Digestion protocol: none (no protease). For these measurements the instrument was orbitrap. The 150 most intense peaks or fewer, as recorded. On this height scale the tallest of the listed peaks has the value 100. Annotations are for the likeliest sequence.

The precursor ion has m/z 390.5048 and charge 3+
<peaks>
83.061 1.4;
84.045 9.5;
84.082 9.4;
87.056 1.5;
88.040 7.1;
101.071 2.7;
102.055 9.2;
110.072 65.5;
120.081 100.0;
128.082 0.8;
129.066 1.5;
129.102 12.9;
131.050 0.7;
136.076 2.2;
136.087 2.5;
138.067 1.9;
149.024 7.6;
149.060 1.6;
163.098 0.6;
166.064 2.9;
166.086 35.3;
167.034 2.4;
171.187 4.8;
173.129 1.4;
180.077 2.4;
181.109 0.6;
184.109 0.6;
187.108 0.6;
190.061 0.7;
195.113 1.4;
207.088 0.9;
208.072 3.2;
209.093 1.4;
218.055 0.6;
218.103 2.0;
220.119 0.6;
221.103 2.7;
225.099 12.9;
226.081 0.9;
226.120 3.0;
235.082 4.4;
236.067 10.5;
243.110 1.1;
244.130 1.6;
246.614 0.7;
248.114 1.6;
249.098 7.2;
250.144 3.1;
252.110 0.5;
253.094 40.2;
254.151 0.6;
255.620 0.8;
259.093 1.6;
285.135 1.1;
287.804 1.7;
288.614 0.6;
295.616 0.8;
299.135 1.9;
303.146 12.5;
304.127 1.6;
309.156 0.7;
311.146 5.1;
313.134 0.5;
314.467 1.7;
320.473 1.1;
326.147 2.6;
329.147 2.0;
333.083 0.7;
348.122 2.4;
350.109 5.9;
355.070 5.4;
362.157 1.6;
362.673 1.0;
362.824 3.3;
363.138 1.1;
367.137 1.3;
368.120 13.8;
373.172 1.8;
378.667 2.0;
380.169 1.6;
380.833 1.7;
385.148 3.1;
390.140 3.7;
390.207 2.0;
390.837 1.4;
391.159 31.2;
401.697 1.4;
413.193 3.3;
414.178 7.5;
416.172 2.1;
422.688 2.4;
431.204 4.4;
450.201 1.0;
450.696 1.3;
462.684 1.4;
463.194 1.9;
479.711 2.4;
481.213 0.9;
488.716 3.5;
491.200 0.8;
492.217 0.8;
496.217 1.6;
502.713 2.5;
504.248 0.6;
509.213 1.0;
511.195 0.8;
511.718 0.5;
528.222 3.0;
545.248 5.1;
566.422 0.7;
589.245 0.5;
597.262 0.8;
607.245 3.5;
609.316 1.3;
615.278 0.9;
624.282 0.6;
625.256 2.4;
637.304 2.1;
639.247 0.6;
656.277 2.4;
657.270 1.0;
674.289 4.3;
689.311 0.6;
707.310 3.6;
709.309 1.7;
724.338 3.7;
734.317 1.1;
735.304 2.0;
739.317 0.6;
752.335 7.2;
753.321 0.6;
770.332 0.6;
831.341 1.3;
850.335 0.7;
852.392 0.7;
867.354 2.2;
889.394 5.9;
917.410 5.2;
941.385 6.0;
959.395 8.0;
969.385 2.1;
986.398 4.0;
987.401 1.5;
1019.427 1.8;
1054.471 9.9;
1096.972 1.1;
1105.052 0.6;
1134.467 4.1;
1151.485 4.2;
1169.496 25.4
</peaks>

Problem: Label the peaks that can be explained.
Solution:
* 166.09 = y1 +F
* 303.15 = y2 +H
* 431.20 = y3 +Q
* 545.25 = y4 +N
* 674.29 = y5 +E
* 401.70 = y6^2 +K
* 917.41 = y7 +D
* 1054.47 = y8 +H
* 253.09 = b2 +DH
* 368.12 = b3 +D
* 496.22 = b4 +K
* 625.26 = b5 +E
* 313.13 = b5^2
* 867.35 = b7 +NQ
* 502.71 = b8^2 +H
* 285.14 = y2-H2O
* 413.19 = y3-H2O
* 414.18 = y3-NH3
* 528.22 = y4-NH3
* 656.28 = y5-H2O
* 657.27 = y5-NH3
* 450.20 = y7-H2O^2
* 450.70 = y7-NH3^2
* 235.08 = b2-H2O
* 350.11 = b3-H2O
* 607.25 = b5-H2O
* 304.13 = b5-H2O^2
* 850.34 = b7-NH3
* 88.04 = a1
* 225.10 = a2
* 597.26 = a5
* 1169.50 = precursor
* 243.11 = int. NQ
* 244.13 = int. DK
* 373.17 = int. DKE
* 380.17 = int. NQH
* 509.21 = int. ENQH
* 84.05 = E-H2O immonium
* 84.08 = K-NH3 immonium
* 87.06 = N immonium
* 101.07 = Q immonium
* 102.06 = E immonium
* 110.07 = H immonium
* 120.08 = F immonium

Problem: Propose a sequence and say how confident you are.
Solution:
  DHDKENQHF, probability 99%

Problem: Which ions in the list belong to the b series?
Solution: b2, b3, b4, b5, b7 and b8.

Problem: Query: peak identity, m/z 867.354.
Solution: m/z 867.354, ion b7, the first 7 residues (DHDKENQ), charge 1+.